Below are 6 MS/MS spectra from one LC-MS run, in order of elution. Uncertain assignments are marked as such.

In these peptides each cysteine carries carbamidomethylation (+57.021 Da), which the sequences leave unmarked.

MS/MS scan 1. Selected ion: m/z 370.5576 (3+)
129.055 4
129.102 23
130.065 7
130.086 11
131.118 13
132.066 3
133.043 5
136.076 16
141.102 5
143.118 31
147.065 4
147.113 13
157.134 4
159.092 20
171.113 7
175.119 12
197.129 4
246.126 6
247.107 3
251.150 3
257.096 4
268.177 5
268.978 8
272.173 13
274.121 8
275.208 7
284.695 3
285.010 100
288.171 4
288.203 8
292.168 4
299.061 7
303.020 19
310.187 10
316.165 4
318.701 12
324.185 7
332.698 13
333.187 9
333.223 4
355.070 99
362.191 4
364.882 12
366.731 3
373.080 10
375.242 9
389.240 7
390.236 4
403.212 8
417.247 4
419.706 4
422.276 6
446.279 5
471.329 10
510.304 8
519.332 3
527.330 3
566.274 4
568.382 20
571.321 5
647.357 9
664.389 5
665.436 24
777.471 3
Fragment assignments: 147.113 is y1 +K, 446.279 is y3 +LW, 292.168 is y4^2 +H, 527.330 is b4, 664.389 is b5 +H, 332.698 is b5^2, 777.471 is b6 +L, 389.240 is b6^2, 129.102 is y1-H2O, 130.086 is y1-NH3, 316.165 is y2-NH3, 268.177 is b2-NH3, 510.304 is b4-NH3, 647.357 is b5-NH3, 324.185 is b5-NH3^2, 364.882 is precursor-NH3^3, 159.092 is imm. W
ID: KRLEHLWK
Conf.: 95%
Runners-up: none close
Modifications: none
Calculated monoisotopic mass: 1108.6505 Da
Stretches of unproven order: K1-E4

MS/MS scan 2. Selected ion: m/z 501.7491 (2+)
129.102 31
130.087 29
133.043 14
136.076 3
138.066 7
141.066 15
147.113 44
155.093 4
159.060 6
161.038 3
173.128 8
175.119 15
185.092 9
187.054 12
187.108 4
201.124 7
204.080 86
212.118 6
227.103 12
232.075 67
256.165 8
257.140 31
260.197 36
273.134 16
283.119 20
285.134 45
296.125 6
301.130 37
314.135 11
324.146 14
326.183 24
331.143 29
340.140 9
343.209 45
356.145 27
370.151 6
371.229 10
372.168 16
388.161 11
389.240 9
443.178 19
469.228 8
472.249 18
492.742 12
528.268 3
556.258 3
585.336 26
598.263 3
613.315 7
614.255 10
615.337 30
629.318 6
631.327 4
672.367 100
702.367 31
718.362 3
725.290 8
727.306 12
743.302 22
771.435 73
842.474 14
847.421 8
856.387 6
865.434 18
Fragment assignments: 147.113 is y1 +K, 260.197 is y2 +L, 389.240 is y3 +E, 614.255 is b5, 743.302 is b6 +E, 856.387 is b7 +L, 129.102 is y1-H2O, 130.087 is y1-NH3, 371.229 is y3-H2O, 725.290 is b6-H2O, 133.043 is a1, 492.742 is precursor-H2O^2
ID: CVEQPELK
Conf.: 45%
Runners-up: none close
Likely interfering peptide: CAVSLEPAR, charge 2, m/z 501.75; its peaks: 175.119 is y1, 232.075 is b2, 331.143 is b3, 343.209 is y3, 472.249 is y4, 585.336 is y5, 672.367 is y6, 771.435 is y7, 842.474 is y8

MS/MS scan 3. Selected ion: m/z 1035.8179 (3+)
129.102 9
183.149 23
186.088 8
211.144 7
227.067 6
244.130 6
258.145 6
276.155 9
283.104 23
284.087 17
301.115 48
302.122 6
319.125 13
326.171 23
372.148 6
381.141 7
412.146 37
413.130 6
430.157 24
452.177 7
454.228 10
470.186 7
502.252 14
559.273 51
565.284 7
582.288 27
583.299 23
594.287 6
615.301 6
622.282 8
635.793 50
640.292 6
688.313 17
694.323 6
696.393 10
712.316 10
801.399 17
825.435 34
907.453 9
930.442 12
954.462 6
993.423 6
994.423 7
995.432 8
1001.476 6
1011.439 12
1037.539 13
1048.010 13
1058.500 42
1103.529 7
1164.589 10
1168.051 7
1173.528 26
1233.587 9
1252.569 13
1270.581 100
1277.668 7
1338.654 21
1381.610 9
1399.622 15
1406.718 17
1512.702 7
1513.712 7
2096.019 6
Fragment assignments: 276.155 is y2 +EK, 502.252 is y4 +PE, 559.273 is y5 +G, 688.313 is y6 +E, 801.399 is y7 +L, 930.442 is y8 +E, 1001.476 is y9 +A, 1058.500 is y10 +G, 1173.528 is y11 +D, 1270.581 is y12 +P, 635.793 is y12^2, 1399.622 is y13 +E, 1512.702 is y14 +I, 1048.010 is y19^2, 1233.587 is y22^2 +DQQ, 1338.654 is y24^2 +PI, 954.462 is y26^3 +GQ, 430.157 is b4, 640.292 is b6 +PI, 1011.439 is b9 +DQQ, 129.102 is y1-H2O, 258.145 is y2-H2O, 1252.569 is y12-H2O, 1381.610 is y13-H2O, 1103.529 is y20-NH3^2, 227.067 is b2-H2O, 284.087 is b3-H2O, 412.146 is b4-H2O, 413.130 is b4-NH3, 622.282 is b6-H2O, 993.423 is b9-H2O, 183.149 is int. PI-CO, 186.088 is int. GQ, 211.144 is int. PI, 244.130 is int. DK, 301.115 is int. DGQ, 326.171 is int. PID, 454.228 is int. QPID, 470.186 is int. PDGAE, 582.288 is int. PIDQQ, 696.393 is int. PIDKEI, 994.423 is b9-H2O+i, 995.432 is b9-H2O+2i, 1513.712 is y14+i
ID: EDGQPIDQQPIDKEIEPDGAELEGPEEK
Conf.: 99%
Runners-up: none close
Modifications: none
Calculated monoisotopic mass: 3104.4310 Da
Stretches of unproven order: E1-D2, G3-Q4, P5-I6, D7-Q9, P10-E14, P25-E26, E27-K28

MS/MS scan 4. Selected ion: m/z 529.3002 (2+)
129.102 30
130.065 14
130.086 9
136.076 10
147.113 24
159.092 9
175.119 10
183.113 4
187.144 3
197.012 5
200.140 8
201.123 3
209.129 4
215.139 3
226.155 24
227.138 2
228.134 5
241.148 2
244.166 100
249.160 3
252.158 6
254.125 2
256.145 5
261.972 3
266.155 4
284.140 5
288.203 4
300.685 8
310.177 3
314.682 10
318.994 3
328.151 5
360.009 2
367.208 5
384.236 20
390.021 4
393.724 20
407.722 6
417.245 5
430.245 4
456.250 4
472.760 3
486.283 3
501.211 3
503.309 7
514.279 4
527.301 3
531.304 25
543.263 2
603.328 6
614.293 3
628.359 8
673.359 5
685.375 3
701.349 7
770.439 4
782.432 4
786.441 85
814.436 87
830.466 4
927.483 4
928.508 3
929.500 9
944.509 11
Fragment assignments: 147.113 is y1 +K, 244.166 is y2 +P, 430.245 is y3 +W, 527.301 is y4 +P, 830.466 is y6 +RF, 944.509 is y7 +N, 472.760 is y7^2, 228.134 is b2 +IN, 384.236 is b3 +R, 531.304 is b4 +F, 266.155 is b4^2, 628.359 is b5 +P, 314.682 is b5^2, 814.436 is b6 +W, 407.722 is b6^2, 456.250 is b7^2 +P, 129.102 is y1-H2O, 130.086 is y1-NH3, 226.155 is y2-H2O, 227.138 is y2-NH3, 927.483 is y7-NH3, 367.208 is b3-NH3, 514.279 is b4-NH3, 200.140 is a2, 503.309 is a4, 786.441 is a6, 256.145 is int. PW-CO, 284.140 is int. PW, 159.092 is imm. W
ID: INRFPWPK
Conf.: 99%
Runners-up: none close
Modifications: none
Calculated monoisotopic mass: 1056.5869 Da
Stretches of unproven order: none

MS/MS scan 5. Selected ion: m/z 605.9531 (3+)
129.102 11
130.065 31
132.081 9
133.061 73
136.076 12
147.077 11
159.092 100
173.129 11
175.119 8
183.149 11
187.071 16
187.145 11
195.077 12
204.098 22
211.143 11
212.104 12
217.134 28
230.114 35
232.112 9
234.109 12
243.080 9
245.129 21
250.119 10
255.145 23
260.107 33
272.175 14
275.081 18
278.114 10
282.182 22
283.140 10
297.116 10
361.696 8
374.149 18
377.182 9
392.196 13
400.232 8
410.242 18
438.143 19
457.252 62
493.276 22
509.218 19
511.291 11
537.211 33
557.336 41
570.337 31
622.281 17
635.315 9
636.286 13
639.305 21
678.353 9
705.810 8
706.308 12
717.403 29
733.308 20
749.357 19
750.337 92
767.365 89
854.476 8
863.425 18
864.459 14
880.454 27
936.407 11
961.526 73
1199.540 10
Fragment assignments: -
ID: unassigned
Part of the spectrum fits: TQPLAQTLPFFLGGAPR, charge 3, m/z 605.34; its peaks: 175.119 is y1, 230.114 is b2, 400.232 is y4, 457.252 is y5, 511.291 is b5, 570.337 is y6, 717.403 is y7, 961.526 is y9

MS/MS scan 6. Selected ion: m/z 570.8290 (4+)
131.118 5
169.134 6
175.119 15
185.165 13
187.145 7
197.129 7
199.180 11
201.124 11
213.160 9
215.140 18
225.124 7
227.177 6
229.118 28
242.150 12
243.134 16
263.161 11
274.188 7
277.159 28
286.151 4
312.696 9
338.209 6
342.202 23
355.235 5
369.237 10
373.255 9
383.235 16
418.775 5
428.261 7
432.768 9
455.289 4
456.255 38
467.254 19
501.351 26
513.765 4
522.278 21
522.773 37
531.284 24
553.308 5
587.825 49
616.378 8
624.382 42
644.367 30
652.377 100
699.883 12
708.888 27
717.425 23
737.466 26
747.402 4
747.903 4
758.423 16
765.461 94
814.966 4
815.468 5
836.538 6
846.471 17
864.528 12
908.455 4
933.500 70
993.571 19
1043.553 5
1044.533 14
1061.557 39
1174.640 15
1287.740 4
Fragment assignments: 175.119 is y1 +R, 274.188 is y2 +V, 373.255 is y3 +V, 501.351 is y4 +K, 616.378 is y5 +D, 717.425 is y6 +T, 846.471 is y7 +E, 933.500 is y8 +S, 467.254 is y8^2, 1061.557 is y9 +Q, 531.284 is y9^2, 1174.640 is y10 +L, 587.825 is y10^2, 644.367 is y11^2 +L, 708.888 is y12^2 +E, 758.423 is y13^2 +V, 814.966 is y14^2 +L, 286.151 is b2 +ER, 456.255 is b4 +GL, 553.308 is b5 +P, 277.159 is b5^2, 652.377 is b6 +V, 765.461 is b7 +L, 383.235 is b7^2, 864.528 is b8 +V, 432.768 is b8^2, 993.571 is b9 +E, 1043.553 is y9-H2O, 1044.533 is y9-NH3, 522.278 is y9-H2O^2, 522.773 is y9-NH3^2, 699.883 is y12-H2O^2, 428.261 is a4, 624.382 is a6, 737.466 is a7, 836.538 is a8, 169.134 is int. PV-CO, 185.165 is int. VL-CO, 197.129 is int. PV, 199.180 is int. LL-CO, 201.124 is int. VE-CO, 213.160 is int. VL, 215.140 is int. EL-CO, 225.124 is int. EL-H2O, 227.177 is int. LL, 229.118 is int. VE, 242.150 is int. LQ, 243.134 is int. EL, 342.202 is int. LVE, 355.235 is int. LLQ, 455.289 is int. LVEL, 815.468 is y14^2+i
ID: ERGLPVLVELLQSETDKVVR
Conf.: 98%
Runners-up: none close
Modifications: none
Calculated monoisotopic mass: 2279.2849 Da
Stretches of unproven order: E1-R2, G3-L4

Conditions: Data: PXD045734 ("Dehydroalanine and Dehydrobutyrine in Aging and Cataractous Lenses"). The sample is from Homo sapiens. Experimental condition: material: lens fiber cells; extract: urea-insoluble fraction. Enzymatic digestion was performed using trypsin. Note that the data were acquired on Q Exactive with HCD fragmentation.